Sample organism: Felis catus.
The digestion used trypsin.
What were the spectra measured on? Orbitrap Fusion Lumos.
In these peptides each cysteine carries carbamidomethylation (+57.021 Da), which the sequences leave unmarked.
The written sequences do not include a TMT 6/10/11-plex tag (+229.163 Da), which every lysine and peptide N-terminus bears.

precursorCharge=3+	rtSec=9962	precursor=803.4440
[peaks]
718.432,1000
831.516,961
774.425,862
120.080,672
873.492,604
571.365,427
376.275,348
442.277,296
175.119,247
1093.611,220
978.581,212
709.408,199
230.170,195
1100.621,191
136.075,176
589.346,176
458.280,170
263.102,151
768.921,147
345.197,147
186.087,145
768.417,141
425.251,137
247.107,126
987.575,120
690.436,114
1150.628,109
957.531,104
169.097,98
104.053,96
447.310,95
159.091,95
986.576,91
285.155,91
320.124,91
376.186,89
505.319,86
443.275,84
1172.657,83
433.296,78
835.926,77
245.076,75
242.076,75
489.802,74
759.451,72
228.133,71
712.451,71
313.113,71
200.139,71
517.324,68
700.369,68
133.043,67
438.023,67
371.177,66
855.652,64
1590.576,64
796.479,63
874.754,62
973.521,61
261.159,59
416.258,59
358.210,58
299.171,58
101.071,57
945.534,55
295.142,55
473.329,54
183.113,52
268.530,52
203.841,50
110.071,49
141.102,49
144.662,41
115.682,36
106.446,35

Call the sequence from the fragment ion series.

The precursor's neutral mass is 2407.310 Da, given m/z 803.4440 and charge 3+.

Starting from water plus a proton (19.018), the y series reads from the C-terminus:
y1 175.119: +156.101 = R
y? 442.277: +267.158 = a gap (residues unknown)
y? 589.346: +147.069 = F
y? 774.425: +185.079 = a gap that could be A + N, or G + Q
y? 873.492: +99.067 = V
y? 986.576: +113.084 = L/I
y? 1100.621: +114.045 = N
Remainder from the last y ion to MH+: 1307.70 = a gap (residues unknown)

Starting from a proton (1.007), the b series reads from the N-terminus:
b1 345.197: +344.190 = D with the terminal +229.16
b2 458.280: +113.083 = L/I
b3 571.365: +113.085 = L/I
b4 718.432: +147.067 = F
b5 831.516: +113.084 = L/I
b6 978.581: +147.065 = F
b7 1093.611: +115.030 = D
b8 1150.628: +57.017 = G

The complement of y 1100.621 lies 158.08 from b 1150.628: a gap that could be A + S, or G + T

These singly charged ions give only part of the sequence: DLLFLFDG[158.08]NLV[185.079]F[267.158]R. Each L may be isoleucine.

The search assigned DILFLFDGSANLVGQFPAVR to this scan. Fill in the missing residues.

SA weighs 158.069, for the gap of 158.08.
GQ weighs 185.080, for the gap of 185.079.
PAV weighs 267.158, for the gap of 267.158.
Its calculated mass is 2407.310 Da, and the precursor gives 2407.310.

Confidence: 0.99
Labelled peaks: y1 +R (175.119), y4 +PAV (442.277), y5 +F (589.346), y7 +GQ (774.425), y8 +V (873.492), y9 +L (986.576), y10 +N (1100.621), b1 +D (345.197), b2 +I (458.280), b3 +L (571.365), b4 +F (718.432), b5 +L (831.516), b6 +F (978.581), b7 +D (1093.611), b8 +G (1150.628), y4-17 (425.251), a4 (690.436), int(PA-28) (141.102), int(PA) (169.097), int(AN) (186.087), int(NL-28) (200.139), int(NL) (228.133), int(LF) (261.159), int(FD) (263.102), int(VGQ) (285.155), int(ANL) (299.171), int(FDG) (320.124), int(LFD) (376.186), imm(Q) (101.071), imm(F) (120.080), cleaved tag (230.170), y4 isotope (443.275)